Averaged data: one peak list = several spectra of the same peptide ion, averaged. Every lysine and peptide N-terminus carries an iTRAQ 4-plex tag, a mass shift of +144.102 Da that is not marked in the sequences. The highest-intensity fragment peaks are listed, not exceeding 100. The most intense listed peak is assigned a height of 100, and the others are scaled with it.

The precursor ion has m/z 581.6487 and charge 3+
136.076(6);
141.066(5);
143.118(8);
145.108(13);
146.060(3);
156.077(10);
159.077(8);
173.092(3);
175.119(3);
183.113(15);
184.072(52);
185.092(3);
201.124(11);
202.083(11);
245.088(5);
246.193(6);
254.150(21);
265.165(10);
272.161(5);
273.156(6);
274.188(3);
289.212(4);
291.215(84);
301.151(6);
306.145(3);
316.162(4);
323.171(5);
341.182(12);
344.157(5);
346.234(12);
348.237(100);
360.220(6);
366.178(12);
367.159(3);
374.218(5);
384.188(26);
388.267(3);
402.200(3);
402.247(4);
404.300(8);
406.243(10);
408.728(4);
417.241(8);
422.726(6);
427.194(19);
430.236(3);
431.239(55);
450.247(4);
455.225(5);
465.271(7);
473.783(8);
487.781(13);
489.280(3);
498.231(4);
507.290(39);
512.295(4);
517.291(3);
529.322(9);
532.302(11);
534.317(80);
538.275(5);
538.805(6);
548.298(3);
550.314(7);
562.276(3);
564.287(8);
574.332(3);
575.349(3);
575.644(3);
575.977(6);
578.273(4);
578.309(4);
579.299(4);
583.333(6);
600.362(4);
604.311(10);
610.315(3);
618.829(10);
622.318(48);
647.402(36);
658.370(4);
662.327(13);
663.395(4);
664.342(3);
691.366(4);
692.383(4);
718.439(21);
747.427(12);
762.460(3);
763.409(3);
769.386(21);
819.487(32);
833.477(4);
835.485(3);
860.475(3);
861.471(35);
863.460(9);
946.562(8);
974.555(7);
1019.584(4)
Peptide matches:
  LRDAFNLFDTDK (confidence 99%)
Molecular formula: C73[13C]6H123N19[15N]2O23
Cleavages seen: 9 of 11
Protein: Calcium-dependent protein kinase 1 (CDPK1, P62344)
Location: 457-468
Stretches of unproven order: L1-D3
Fragment matches:
291.22 y1
406.24 y2
507.29 y3
254.15 y3^2+
622.32 y4
769.39 y5
529.32 b3
265.17 b3^2+
600.36 b4
747.43 b5
374.22 b5^2+
861.47 b6
431.24 b6^2+
974.56 b7
487.78 b7^2+
618.83 b9^2+
274.19 y1-17
489.28 y3-18
604.31 y4-18
512.30 b3-17
583.33 b4-17
422.73 b6-17^2+
610.32 b9-17^2+
833.48 a6
946.56 a7
575.64 parent-18^3+
575.98 parent-17^3+
145.11 intact tag

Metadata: Sampled organism(s): Plasmodium falciparum. Which fragmentation method? HCD.